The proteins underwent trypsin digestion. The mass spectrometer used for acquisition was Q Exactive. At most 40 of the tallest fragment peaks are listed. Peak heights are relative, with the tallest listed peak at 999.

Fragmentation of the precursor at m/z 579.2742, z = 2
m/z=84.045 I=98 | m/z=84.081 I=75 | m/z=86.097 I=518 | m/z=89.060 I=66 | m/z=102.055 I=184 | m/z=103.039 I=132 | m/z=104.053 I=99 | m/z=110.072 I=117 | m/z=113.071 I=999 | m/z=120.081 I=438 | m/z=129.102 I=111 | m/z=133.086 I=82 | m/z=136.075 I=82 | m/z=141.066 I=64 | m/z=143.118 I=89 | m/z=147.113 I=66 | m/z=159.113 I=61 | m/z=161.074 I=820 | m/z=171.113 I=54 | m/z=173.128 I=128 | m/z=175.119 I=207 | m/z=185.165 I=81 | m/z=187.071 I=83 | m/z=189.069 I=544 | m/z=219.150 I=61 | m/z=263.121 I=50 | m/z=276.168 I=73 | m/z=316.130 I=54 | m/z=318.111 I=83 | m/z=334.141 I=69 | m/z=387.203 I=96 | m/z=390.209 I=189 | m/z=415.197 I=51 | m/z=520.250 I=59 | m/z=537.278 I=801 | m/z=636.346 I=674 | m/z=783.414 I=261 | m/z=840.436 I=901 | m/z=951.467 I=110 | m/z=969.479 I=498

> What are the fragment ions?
[(84.045, "Imm-E-H2O"), (102.055, "Imm-E"), (104.053, "Imm-M"), (120.081, "Imm-F"), (161.074, "a2"), (175.119, "y1"), (187.071, "internal EG"), (189.069, "b2"), (276.168, "y2"), (316.130, "internal EGF-H2O"), (318.111, "b3"), (334.141, "internal EGF"), (390.209, "y3"), (520.250, "y4-NH3"), (537.278, "y4"), (636.346, "y5"), (783.414, "y6"), (840.436, "y7"), (951.467, "y8-H2O"), (969.479, "y8")]

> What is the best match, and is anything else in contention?
GMEGFVFNTR
Confidence in the match: confident, 99%
Also possible: none in contention

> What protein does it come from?
ABC transporter substrate-binding protein (EHO51_13675, A0A3G8M6Q7, Methylocystis rosea), residues 339 to 348; the same sequence is also encoded elsewhere (other genes: 1).

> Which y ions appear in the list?
y1, y2, y3, y4, y5, y6, y7 and y8.